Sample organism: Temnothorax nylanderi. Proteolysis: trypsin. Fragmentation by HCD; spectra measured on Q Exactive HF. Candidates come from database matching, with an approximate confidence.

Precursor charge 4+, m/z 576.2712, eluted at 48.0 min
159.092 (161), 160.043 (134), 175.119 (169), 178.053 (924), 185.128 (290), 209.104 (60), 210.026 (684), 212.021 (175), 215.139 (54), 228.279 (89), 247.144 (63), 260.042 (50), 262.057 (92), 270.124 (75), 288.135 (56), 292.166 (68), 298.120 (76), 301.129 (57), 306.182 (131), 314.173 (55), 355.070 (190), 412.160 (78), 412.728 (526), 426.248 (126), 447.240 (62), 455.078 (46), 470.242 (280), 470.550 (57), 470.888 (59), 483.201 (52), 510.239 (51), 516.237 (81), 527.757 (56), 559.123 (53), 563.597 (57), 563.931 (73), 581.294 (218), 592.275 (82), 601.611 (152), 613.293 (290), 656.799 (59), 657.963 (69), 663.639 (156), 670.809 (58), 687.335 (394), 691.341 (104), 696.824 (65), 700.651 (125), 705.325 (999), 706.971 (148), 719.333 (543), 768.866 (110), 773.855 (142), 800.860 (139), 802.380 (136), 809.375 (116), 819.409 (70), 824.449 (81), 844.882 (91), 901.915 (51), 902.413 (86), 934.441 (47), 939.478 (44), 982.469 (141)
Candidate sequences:
#1 ALEWNAAHPEEDDGGQRPPGR 99%
Error: +1.5 ppm
Matched intensity: 42%
Bond coverage: 14 of 20
Residues the ladder does not order: A1-L2, G14-R17, P18-G20
Ions assigned:
- y1+, 175.119
- y4+, 426.248
- y8+, 824.449
- y8++, 412.728
- y9+, 939.478
- y9++, 470.242
- y10++, 527.757
- y11++, 592.275
- y12++, 656.799
- y13++, 705.325
- y13+++, 470.550
- y14++, 773.855
- y14+++, 516.237
- y15++, 809.375
- y16+++, 563.597
- y17++, 901.915
- y17+++, 601.611
- y18+++, 663.639
- b2+, 185.128
- b3+, 314.173
- y15-NH3++, 800.860
- internal AH, 209.104
- internal WN, 301.129
- immonium W, 159.092
- y13+++ iso1, 470.888
- y16+++ iso1, 563.931
- y17++ iso1, 902.413